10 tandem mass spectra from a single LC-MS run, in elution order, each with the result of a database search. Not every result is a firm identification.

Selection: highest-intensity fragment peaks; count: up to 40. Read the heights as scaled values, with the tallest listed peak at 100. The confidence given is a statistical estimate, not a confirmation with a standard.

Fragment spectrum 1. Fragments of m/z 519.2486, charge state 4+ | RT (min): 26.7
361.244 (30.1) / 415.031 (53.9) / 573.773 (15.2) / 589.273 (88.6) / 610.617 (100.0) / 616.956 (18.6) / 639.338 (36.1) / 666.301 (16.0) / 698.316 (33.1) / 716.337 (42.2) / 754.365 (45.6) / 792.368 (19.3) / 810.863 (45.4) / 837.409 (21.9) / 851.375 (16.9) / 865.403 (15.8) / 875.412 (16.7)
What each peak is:
361.244	y3 +TLK
639.338	y5 +YD
754.365	y6 +D
698.316	y12^2
851.375	y15-17^2
Interpretation: NIQVSHSVGNHM(ox)DYDTLK
Confidence: low, 60%

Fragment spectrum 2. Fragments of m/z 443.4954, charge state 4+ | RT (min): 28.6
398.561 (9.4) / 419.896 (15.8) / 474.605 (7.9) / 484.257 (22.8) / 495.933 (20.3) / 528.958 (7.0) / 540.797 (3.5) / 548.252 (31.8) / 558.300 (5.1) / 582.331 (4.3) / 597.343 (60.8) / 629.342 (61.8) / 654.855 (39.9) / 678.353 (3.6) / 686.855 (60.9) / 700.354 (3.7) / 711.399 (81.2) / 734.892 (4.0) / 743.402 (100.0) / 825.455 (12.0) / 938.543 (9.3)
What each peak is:
548.252	y4
629.342	y10^2
419.896	y10^3
686.855	y11^2 +D
743.402	y12^2 +L
495.933	y12^3
528.958	y13^3 +V
597.343	y10-64^2
654.855	y11-64^2
711.399	y12-64^2
Interpretation: VSVLDIRPNTKPEM(ox)R
Confidence: high, 90%

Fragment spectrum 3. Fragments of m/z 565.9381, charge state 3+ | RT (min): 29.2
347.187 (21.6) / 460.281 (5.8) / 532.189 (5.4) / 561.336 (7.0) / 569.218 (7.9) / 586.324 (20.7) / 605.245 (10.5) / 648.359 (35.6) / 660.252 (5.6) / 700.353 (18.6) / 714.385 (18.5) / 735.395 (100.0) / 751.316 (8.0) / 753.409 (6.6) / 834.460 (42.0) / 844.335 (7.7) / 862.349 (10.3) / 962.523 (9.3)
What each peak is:
460.281	y4
561.336	y5 +T
648.359	y6 +S
735.395	y7 +S
834.460	y8 +V
962.523	y9 +Q
605.245	b6
862.349	b8 +EQ
844.335	b8-18
Interpretation: TTTGDEEQVSSTLAEK
Confidence: high, 90%

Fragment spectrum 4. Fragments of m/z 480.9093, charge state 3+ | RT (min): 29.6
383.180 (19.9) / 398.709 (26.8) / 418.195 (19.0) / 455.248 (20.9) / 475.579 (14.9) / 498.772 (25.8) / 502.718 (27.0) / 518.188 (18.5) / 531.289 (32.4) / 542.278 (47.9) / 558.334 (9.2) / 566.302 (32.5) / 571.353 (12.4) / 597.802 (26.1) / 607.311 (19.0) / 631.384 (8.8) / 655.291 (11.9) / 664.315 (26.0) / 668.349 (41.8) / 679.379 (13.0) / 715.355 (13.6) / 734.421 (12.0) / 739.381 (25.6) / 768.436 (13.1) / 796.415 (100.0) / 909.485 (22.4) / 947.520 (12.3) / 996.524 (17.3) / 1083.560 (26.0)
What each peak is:
531.289	y4
668.349	y5 +H
739.381	y6 +A
796.415	y7 +G
398.709	y7^2
909.485	y8 +L
455.248	y8^2
996.524	y9 +S
498.772	y9^2
1083.560	y10 +S
542.278	y10^2
664.315	y12^2 +DE
597.802	y11-18^2
Interpretation: LDESSLGAHLNER
Confidence: very high, 99%

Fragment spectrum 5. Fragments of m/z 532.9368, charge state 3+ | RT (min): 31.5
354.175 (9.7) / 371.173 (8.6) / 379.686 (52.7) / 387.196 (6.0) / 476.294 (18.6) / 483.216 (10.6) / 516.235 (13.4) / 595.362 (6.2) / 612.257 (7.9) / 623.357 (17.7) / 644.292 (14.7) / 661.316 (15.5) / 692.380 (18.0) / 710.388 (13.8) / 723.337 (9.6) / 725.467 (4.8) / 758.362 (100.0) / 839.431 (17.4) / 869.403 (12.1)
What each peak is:
661.316	y5
758.362	y6 +P
379.686	y6^2
476.294	b4
623.357	b5 +F
710.388	b6 +S
839.431	b7 +E
516.235	y4-17
644.292	y5-17
371.173	y6-17^2
869.403	y7-18
692.380	b6-18
595.362	a5
354.175	internal PQQ
Interpretation: KLSFFSEPQQEEK
Confidence: high, 90%

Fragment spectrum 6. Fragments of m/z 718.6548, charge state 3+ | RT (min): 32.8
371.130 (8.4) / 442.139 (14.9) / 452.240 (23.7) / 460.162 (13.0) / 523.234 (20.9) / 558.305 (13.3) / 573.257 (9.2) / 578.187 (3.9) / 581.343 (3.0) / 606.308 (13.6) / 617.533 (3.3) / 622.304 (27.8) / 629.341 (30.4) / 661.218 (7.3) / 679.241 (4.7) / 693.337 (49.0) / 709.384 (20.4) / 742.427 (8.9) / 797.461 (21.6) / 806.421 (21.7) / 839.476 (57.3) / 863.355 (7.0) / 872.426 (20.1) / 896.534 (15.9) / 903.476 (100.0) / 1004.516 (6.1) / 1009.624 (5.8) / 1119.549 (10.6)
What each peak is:
523.234	y4
622.304	y5 +V
693.337	y6 +A
806.421	y7 +L
903.476	y8 +P
452.240	y8^2
1004.516	y9 +T
1119.549	y10 +D
460.162	b5
573.257	b6 +L
558.305	y5-64
629.341	y6-64
742.427	y7-64
839.476	y8-64
Interpretation: DGSEALGSM(ox)GNDTPLAVM(ox)SNR
Confidence: high, 90%

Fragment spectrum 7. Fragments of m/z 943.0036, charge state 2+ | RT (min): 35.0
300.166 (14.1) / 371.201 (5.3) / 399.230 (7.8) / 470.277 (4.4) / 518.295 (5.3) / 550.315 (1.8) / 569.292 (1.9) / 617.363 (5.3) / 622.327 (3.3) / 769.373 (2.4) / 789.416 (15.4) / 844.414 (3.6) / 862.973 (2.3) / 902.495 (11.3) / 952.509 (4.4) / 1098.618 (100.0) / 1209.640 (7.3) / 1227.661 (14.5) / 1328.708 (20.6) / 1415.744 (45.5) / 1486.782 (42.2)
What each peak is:
518.295	y5
617.363	y6 +V
789.416	y8 +GD
902.495	y9 +I
1098.618	y11 +PV
1227.661	y12 +E
1328.708	y13 +T
1415.744	y14 +S
1486.782	y15 +A
1209.640	y12-18
769.373	b8-18
Interpretation: AEVVASTEPVIGDVNSGIK
Confidence: very high, 99%

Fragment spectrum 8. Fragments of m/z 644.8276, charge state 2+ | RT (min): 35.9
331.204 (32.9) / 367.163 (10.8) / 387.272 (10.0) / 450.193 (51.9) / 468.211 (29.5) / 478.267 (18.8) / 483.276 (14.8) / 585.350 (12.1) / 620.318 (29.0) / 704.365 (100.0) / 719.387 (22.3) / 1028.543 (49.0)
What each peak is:
331.204	y3 +PSK
478.267	y4 +F
704.365	y6 +PE
367.163	b4-18
468.211	b5-18
Interpretation: (pyro)-QTATTVPEFPSK
Confidence: high, 90%

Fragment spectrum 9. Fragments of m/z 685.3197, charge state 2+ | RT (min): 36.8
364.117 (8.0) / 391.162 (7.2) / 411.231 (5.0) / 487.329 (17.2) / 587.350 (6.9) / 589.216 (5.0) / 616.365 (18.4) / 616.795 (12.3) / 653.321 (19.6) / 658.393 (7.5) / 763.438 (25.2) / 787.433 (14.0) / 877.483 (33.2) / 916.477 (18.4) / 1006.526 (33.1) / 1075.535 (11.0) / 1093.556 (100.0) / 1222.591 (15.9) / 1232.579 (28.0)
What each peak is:
487.329	y4
616.365	y5 +E
763.438	y6 +F
877.483	y7 +N
1006.526	y8 +E
1093.556	y9 +S
1222.591	y10 +E
364.117	b3 +M(ox)ES
1075.535	y9-18
653.321	prec-64^2
391.162	internal ENF
Interpretation: M(ox)ESENFENLLK
Confidence: very high, 99%

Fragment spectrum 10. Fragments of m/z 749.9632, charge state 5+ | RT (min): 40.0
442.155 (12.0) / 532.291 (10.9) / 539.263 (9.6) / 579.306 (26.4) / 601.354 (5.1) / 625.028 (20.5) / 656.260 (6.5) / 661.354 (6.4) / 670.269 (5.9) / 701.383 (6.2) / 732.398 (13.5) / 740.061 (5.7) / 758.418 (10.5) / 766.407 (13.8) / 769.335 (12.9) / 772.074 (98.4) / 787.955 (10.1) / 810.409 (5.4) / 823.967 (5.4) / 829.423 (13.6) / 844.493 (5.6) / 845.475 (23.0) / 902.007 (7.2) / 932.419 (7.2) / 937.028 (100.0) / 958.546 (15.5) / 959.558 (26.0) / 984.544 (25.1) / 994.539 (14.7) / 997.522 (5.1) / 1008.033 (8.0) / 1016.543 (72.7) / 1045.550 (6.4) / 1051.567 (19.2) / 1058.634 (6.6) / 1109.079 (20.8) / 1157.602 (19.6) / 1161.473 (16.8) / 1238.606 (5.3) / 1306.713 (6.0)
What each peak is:
532.291	y4
997.522	y9
1306.713	y12 +PVI
823.967	y15^2 +LAR
937.028	y17^2 +PE
625.028	y17^3
994.539	y18^2 +D
1051.567	y19^2 +N
701.383	y19^3
1109.079	y20^2 +D
1157.602	y21^2 +P
772.074	y21^3
810.409	y22^3 +D
829.423	y23^3 +G
670.269	b5
769.335	b6 +V
932.419	b7 +Y
1161.473	b9 +ND
758.418	y14-18^2
442.155	internal DPDN
Interpretation: IYDYDVYNDVGDPDNDPELARPVIGGLTHPYPR
Confidence: high, 90%

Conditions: The analysed material came from Arabidopsis thaliana. Conditions of this sample: strain: Col-0; time: 2.5 weeks growth; medium: soil, 16 hour photoperiod. The enzyme used for digestion was trypsin. Data acquired on Q Exactive.